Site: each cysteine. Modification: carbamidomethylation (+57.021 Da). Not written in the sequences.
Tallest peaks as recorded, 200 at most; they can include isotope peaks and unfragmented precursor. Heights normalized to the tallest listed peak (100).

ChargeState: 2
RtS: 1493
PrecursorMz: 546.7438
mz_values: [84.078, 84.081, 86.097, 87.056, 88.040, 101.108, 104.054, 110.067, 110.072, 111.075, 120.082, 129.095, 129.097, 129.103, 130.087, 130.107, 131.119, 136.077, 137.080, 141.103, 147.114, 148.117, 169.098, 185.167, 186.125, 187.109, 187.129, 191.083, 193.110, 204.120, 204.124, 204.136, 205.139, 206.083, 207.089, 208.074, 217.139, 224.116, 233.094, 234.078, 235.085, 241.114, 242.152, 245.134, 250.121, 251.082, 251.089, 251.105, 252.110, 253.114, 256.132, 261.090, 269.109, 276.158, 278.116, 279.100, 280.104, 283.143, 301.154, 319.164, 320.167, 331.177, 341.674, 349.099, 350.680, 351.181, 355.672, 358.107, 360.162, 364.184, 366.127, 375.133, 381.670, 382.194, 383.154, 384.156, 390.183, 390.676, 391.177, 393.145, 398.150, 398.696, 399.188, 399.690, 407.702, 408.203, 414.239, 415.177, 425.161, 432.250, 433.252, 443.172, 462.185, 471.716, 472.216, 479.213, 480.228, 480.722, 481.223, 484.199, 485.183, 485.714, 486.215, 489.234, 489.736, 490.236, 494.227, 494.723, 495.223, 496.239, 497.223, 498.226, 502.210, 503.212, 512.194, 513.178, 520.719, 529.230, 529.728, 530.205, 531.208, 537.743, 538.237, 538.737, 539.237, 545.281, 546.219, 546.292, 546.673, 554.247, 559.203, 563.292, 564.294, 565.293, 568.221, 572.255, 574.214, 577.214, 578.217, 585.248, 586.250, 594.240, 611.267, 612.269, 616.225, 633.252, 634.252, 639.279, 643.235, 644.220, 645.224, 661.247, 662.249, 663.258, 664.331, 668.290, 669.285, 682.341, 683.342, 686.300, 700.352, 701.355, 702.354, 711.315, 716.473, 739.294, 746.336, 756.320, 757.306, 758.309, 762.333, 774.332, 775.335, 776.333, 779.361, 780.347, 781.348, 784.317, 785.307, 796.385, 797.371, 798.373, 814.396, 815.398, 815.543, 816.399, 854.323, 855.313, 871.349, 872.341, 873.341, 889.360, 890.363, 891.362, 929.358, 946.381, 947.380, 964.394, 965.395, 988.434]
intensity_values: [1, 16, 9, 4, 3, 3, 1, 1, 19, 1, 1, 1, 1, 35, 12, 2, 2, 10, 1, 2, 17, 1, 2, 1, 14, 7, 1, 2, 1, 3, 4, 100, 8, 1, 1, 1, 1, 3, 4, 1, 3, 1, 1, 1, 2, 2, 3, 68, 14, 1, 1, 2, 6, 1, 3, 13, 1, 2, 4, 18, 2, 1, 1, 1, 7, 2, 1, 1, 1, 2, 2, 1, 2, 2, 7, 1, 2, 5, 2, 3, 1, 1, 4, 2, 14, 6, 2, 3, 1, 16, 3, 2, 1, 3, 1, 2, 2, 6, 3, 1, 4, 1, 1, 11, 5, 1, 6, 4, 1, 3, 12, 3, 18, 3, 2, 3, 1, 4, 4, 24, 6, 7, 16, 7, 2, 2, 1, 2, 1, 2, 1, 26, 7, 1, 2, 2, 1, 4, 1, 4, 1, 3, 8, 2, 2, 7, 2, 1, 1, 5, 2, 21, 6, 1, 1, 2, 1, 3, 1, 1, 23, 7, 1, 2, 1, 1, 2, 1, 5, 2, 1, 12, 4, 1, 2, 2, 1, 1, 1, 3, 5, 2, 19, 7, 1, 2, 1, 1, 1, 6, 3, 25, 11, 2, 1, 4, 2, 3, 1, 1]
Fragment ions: y1 +K at 147.11; y2 +G at 204.14; y3 +D at 319.16; y4 +L at 432.25; y5 +M at 563.29; y6 +H at 700.35; y6++ at 350.68; y7 +N at 814.40; y7++ at 407.70; y8++ +Y at 489.23; b2 +DY at 279.10; b3 +N at 393.15; b4 +H at 530.21; b5 +M at 661.25; b6 +L at 774.33; b7 +D at 889.36; b8 +G at 946.38; y1-H2O at 129.10; y1-NH3 at 130.09; y2-H2O at 186.13; y2-NH3 at 187.11; y3-H2O at 301.15; y4-H2O at 414.24; y6-H2O at 682.34; y6-H2O++ at 341.67; y7-H2O at 796.39; y7-NH3 at 797.37; y7-H2O++ at 398.70; y7-NH3++ at 399.19; y8-H2O++ at 480.23; y8-NH3++ at 480.72; b2-H2O at 261.09; b3-H2O at 375.13; b4-H2O at 512.19; b4-NH3 at 513.18; b5-H2O at 643.24; b5-NH3 at 644.22; b6-H2O at 756.32; b6-NH3 at 757.31; b7-H2O at 871.35; b7-NH3 at 872.34; b8-NH3 at 929.36; a1 at 88.04; a2 at 251.11; a4 at 502.21; a5 at 633.25; a6 at 746.34; parent-H2O++ at 537.74; parent-NH3++ at 538.24; int ML-CO at 217.14; int NH-CO at 224.12; int HM-CO at 241.11; int ML at 245.13; int YN-CO at 250.12; int NH at 252.11; int HM at 269.11; int YN at 278.12; int MLD at 360.16; int HML at 382.19; int NHM at 383.15; int YNH at 415.18; int NHML at 496.24; int HMLD at 497.22; int YNHM at 546.22; Imm-K-NH3 at 84.08; Imm-L/I at 86.10; Imm-N at 87.06; Imm-K at 101.11; Imm-M at 104.05; Imm-H at 110.07; Imm-Y at 136.08; Imm-H M+1 at 111.08; y1-H2O M+1 at 130.11; Imm-Y M+1 at 137.08; y1 M+1 at 148.12; y2-H2O M+1 at 187.13; y2 M+1 at 205.14; int NH M+1 at 253.11; b2 M+1 at 280.10; y3 M+1 at 320.17; y6++ M+1 at 351.18; int NHM M+1 at 384.16; y7-NH3++ M+1 at 399.69; y7++ M+1 at 408.20; y4 M+1 at 433.25; y8-NH3++ M+1 at 481.22; y8++ M+1 at 489.74; y8++ M+2 at 490.24; int HMLD M+1 at 498.23; a4 M+1 at 503.21; b4 M+1 at 531.21; parent-NH3++ M+1 at 538.74; parent-NH3++ M+2 at 539.24; y5 M+1 at 564.29; y5 M+2 at 565.29; a5 M+1 at 634.25; b5-NH3 M+1 at 645.22; b5 M+1 at 662.25; b5 M+2 at 663.26; y6-H2O M+1 at 683.34; y6 M+1 at 701.36; y6 M+2 at 702.35; b6-NH3 M+1 at 758.31; b6 M+1 at 775.34; b6 M+2 at 776.33; y7-NH3 M+1 at 798.37; y7 M+1 at 815.40; y7 M+2 at 816.40; b7-NH3 M+1 at 873.34; b7 M+1 at 890.36; b7 M+2 at 891.36; b8 M+1 at 947.38
What it could be:
1) DYNHMLDGK - confident
Formula: C46H69N13O16S | Bonds covered: 8 of 8 | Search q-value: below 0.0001 | Observed mass: 1091.473 Da

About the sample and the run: Material from Prevotella intermedia ATCC 25611 = DSM 20706 was analysed. Experimental condition: strain: ATCC 25611. The digesting enzyme was trypsin. Instrument: Orbitrap Fusion Lumos.